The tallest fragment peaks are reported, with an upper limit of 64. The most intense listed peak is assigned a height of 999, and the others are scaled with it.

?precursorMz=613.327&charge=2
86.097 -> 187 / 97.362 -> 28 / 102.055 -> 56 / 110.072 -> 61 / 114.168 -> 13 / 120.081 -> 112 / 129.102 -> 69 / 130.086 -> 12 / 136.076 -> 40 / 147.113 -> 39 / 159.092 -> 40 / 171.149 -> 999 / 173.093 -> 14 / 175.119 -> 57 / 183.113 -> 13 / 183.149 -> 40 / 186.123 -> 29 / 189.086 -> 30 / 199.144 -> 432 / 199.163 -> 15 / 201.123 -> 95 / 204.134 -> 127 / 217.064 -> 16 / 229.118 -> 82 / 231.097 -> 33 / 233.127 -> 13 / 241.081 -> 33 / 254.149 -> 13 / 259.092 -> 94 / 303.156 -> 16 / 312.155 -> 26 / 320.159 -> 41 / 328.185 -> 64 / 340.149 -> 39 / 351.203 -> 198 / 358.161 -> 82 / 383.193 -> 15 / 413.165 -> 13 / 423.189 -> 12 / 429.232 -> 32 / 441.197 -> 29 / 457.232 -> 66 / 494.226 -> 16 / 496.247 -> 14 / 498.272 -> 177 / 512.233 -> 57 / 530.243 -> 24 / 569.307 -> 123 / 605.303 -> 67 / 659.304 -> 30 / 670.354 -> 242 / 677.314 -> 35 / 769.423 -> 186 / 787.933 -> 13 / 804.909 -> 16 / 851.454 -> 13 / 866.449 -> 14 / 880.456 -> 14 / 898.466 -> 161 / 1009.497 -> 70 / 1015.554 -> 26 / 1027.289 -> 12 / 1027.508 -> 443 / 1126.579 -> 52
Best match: VVEEVTAFFGK
Estimated confidence: 99%
Runners-up: none close
Formula: C58H88N12O17 | Monoisotopic mass: 1224.6390 Da | Intensity explained: 81% | Protein match: Chaperone protein DnaK (dnaK, A1B4E9) | Species: Paracoccus denitrificans | Neutral mass: 1224.639 Da | Stretches of unproven order: none
Fragment assignments:
E immonium 102.055
F immonium 120.081
y1-H2O 129.102
y1-NH3 130.086
y1 147.113
a2 171.149
int TA 173.093
int VT-H2O 183.113
y2-H2O 186.123
b2 199.144
int VT 201.123
y2 204.134
int VE 229.118
int EE-CO 231.097
int EE-H2O 241.081
int EE 259.092
int TAF 320.159
b3 328.185
int VEE-H2O 340.149
y3 351.203
int VEE 358.161
a4 429.232
b4 457.232
y4 498.272
y5 569.307
y6 670.354
y7 769.423
y8-H2O 880.456
y8 898.466
y9-H2O 1009.497
y9 1027.508
y10 1126.579

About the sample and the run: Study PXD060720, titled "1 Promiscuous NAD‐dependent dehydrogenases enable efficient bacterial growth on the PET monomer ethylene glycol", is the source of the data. Sampled organism(s): Paracoccus denitrificans SD1. Sample details: material: cells. Protein digestion was performed with trypsin. Recorded with HCD fragmentation (instrument: Orbitrap Exploris 480).